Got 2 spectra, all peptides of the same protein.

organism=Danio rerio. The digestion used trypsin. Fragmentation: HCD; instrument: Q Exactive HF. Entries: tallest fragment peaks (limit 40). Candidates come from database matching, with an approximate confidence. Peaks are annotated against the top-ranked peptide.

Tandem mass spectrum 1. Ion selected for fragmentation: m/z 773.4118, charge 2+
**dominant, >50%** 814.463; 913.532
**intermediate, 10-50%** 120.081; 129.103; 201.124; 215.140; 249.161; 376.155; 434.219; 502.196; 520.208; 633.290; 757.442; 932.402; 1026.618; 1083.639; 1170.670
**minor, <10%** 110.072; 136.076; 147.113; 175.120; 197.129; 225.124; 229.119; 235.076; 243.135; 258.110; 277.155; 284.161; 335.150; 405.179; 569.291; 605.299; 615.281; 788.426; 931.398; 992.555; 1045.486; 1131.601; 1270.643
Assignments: y_1 +R at 175.120 | y_2 +C[Carbamidomethyl] at 335.150 | y_3 +V at 434.219 | y_6 +PLI at 757.442 | y_7 +G at 814.463 | y_8 +V at 913.532 | y_9 +L at 1026.618 | y_10 +G at 1083.639 | y_11 +S at 1170.670 | b_2 +DL at 229.119 | b_3 +M[Oxidation] at 376.155 | b_5 +SG at 520.208 | b_6 +L at 633.290 | b_5-H2O at 502.196 | b_6-CH4SO at 569.291 | b_6-H2O at 615.281 | a_2 at 201.124 | a_6 at 605.299 | internal M[Oxidation]S at 235.076 | internal LM[Oxidation]SG at 405.179
First choice: DLM[Oxidation]SGLVGPLIVC[Carbamidomethyl]R (99%)

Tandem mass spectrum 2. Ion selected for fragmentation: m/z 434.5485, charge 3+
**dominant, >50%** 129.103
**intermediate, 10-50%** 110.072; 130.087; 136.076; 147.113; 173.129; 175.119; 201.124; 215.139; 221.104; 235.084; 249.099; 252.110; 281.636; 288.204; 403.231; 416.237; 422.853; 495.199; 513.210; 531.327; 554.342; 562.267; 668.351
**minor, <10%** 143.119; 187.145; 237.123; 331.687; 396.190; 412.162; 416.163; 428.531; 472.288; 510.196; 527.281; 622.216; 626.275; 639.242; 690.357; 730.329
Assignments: y_1 +K at 147.113 | y_5 at 562.267 | y_5^2 at 281.636 | y_6 +K at 690.357 | b_2 +[Gln->pyro-Glu]-QH at 249.099 | b_3 +Y at 412.162 | b_4 +T at 513.210 | y_1-H2O at 129.103 | y_1-NH3 at 130.087 | y_2-NH3 at 201.124 | b_4-H2O at 495.199 | a_2 at 221.104 | internal PC[Carbamidomethyl]SA at 416.163 | imm H at 110.072 | imm Y at 136.076
First choice: [Gln->pyro-Glu]-QHYTVKPC[Carbamidomethyl]SAK (99%)
Probably co-isolated: NHEEEMKDLR (3+), giving y_1 at 175.119 | b_2 at 252.110 | y_2 at 288.204 | y_3 at 403.231 | b_4 at 510.196 | y_4 at 531.327 | b_5 at 639.242

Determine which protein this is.
ferroxidase (hephl1a, X1WD76).

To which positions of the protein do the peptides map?
QHYTVKPCSAK (707-717), DLMSGLVGPLIVCR (885-898).

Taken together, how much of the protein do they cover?
25/1094 residues (2%).